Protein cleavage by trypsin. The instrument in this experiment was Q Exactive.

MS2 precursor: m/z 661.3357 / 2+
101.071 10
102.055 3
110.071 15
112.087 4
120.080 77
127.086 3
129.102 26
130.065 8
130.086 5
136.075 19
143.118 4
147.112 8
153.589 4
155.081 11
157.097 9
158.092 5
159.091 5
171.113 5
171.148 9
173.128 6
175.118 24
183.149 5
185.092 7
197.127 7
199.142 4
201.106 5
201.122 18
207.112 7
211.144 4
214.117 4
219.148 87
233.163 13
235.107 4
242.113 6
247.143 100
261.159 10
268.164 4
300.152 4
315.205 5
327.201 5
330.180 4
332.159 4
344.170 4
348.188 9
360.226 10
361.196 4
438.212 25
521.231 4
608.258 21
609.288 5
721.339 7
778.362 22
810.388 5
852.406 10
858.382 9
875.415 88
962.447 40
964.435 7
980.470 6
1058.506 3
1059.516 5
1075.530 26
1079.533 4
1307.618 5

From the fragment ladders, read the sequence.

With m/z 661.3357 and charge 2+, the precursor has a neutral mass of 1320.657 Da.

y ladder from the C-terminus, baseline water + proton = 19.018:
y1 175.118: +156.100 = R
y2 361.196: +186.078 = W
y3 521.231: +160.035 = C(+57.02)
y4 608.258: +87.027 = S
y5 721.339: +113.081 = L/I
y6 778.362: +57.023 = G
y7 875.415: +97.053 = P
y8 962.447: +87.032 = S
y9 1075.530: +113.083 = L/I
Last y ion to whole peptide (MH+): 246.13 = a gap (could be F + V, in either order)

From a start of one proton (1.007), the b ions read from the N-terminal end:
b2 247.143: +246.136 = a gap (could be F + V, in either order)
b3 360.226: +113.083 = L/I

Putting the steps together: <gap 246.136>LSPGLSC(cam)WR. This is not a full sequence. I and L are not distinguished.

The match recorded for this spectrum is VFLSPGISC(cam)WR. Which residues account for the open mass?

VF accounts for the 246.136 gap (calc. 246.137).
The whole peptide comes to 1320.665 Da, against 1320.657 measured.

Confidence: 0.99
Identified fragments: R-NH3 immonium 112.09, F immonium 120.08, PG-CO internal 127.09, GI-CO internal 143.12, PG internal 155.08, SP-CO internal 157.10, y_1-NH3 158.09, W immonium 159.09, GI internal 171.11, LS-CO internal 173.13, y_1 175.12, SP internal 185.09, LS internal 201.12, a_2 219.15, FL-CO internal 233.16, SPG internal 242.11, b_2 247.14, FL internal 261.16, PGI internal 268.16, FLS-H2O internal 330.18, y_2-NH3 344.17, FLS internal 348.19, b_3 360.23, y_2 361.20, y_7++ 438.21, y_3 521.23, y_4 608.26, y_5 721.34, y_6 778.36, y_7-NH3 858.38, y_7 875.42, y_8 962.45, y_9-NH3 1058.51, y_9 1075.53